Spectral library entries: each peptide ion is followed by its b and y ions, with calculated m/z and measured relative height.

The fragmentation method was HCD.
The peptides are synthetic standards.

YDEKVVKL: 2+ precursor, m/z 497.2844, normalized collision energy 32
132.102 <47>[y1] 260.197 <84>[y2] 279.098 <82>[b2] 293.718 <5>[y5++] 358.239 <22>[y6++] 359.265 <31>[y3] 408.140 <28>[b3] 415.753 <34>[y7++] 431.737 <9>[b7++] 458.334 <28>[y4]
536.235 <29>[b4] 586.429 <30>[y5] 635.304 <100>[b5] 715.471 <51>[y6] 734.372 <84>[b6] 830.498 <70>[y7] 862.467 <6>[b7]

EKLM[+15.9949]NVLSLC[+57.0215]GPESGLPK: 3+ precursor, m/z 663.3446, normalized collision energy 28
147.113 <5>[y1] 244.166 <39>[y2] 357.250 <1>[y3] 364.203 <26>[y7++] 366.191 <10>[b6++] 392.714 <13>[y8++] 414.271 <6>[y4] 422.733 <2>[b7++] 466.250 <10>[b8++] 472.729 <35>[y9++]
501.303 <13>[y5] 518.264 <4>[b4] 522.792 <1>[b9++] 529.271 <8>[y10++] 572.787 <4>[y11++] 629.329 <1>[y12++] 630.346 <8>[y6] 631.318 <3>[b11++] 632.307 <5>[b5] 727.398 <46>[y7]
731.376 <18>[b6] 784.420 <100>[y8] 816.392 <1>[b15++] 844.460 <14>[b7] 931.492 <21>[b8] 944.451 <74>[y9] 1044.576 <16>[b9] 1057.535 <9>[y10] 1144.567 <23>[y11] 1204.606 <3>[b10]
1257.651 <2>[y12] 1261.628 <3>[b11]

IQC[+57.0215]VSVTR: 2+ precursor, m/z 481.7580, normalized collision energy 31
175.119 <6>[y1] 242.150 <25>[b2] 276.167 <5>[y2] 375.235 <4>[y3] 402.181 <4>[b3] 425.216 <4>[y7++] 462.267 <23>[y4] 561.336 <18>[y5] 721.366 <100>[y6] 849.425 <12>[y7]